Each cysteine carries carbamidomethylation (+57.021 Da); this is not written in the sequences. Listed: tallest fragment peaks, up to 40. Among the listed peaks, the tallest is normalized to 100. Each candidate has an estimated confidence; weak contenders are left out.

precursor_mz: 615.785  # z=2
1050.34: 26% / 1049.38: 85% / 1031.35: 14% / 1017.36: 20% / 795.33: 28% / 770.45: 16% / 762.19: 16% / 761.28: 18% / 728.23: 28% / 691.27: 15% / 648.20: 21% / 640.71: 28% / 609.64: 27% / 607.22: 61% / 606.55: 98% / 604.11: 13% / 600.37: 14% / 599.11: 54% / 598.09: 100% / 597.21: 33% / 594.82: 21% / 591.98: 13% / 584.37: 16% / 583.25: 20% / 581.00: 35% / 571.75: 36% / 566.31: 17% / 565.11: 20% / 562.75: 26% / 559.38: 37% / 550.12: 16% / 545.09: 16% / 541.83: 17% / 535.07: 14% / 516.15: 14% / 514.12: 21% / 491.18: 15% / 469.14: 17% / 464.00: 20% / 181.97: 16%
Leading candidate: GFGGDTLNTSVY (more likely than not)
Observed mass: 1229.555 Da
Labelled peaks:
y1+	181.97
y4+	469.14
b6+	535.07
y5-H2O+	565.11
y5+	583.25
parent-H2O++	606.55
b7+	648.20
b11-H2O+	1031.35
b11+	1049.38
b11+ iso1	1050.34

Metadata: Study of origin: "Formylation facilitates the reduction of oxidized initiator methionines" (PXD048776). The biological source of the sample is Escherichia coli. Protein digestion was performed with trypsin. Fragmentation: CID. Expect fragment mass errors of up to 0.5 m/z.